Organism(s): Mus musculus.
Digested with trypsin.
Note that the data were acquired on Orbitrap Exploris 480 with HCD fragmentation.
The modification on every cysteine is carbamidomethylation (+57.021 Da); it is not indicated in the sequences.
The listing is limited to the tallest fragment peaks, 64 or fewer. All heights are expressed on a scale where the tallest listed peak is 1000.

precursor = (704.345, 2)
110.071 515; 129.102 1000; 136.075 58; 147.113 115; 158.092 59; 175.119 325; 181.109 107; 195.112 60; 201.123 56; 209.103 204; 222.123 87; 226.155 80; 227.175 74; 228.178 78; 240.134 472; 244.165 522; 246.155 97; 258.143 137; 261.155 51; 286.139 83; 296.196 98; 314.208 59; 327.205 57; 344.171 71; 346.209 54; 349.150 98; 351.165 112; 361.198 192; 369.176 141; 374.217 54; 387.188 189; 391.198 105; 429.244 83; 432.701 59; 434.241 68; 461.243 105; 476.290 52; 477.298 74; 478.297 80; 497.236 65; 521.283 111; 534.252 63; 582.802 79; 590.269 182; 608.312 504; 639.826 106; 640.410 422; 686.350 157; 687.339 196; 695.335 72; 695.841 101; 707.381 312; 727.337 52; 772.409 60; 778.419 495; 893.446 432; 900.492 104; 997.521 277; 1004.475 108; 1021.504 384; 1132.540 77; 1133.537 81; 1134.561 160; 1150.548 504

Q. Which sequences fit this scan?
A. EKEQDAVSFQAR - high, 99%

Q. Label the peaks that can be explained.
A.
- y1, 175.12
- y2, 246.16
- y3, 374.22
- y4, 521.28
- y5, 608.31
- y6, 707.38
- y7, 778.42
- y8, 893.45
- y9, 1021.50
- y10, 1150.55
- y11^2, 639.83
- b2, 258.14
- b3, 387.19
- y1-NH3, 158.09
- y9-NH3, 1004.48
- y10-H2O, 1132.54
- b2-H2O, 240.13
- b3-H2O, 369.18
- b4-H2O, 497.24
- p-H2O^2, 695.34
- internal DAV, 286.14
- p-H2O^2 iso1, 695.84
- y10-H2O iso1, 1133.54

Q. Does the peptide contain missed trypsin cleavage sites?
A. 1; cleavage was missed after K2.

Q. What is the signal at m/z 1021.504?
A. m/z: 1021.504 | Ion: y9 | Description: the last 9 residues (QDAVSFQAR), charge 1+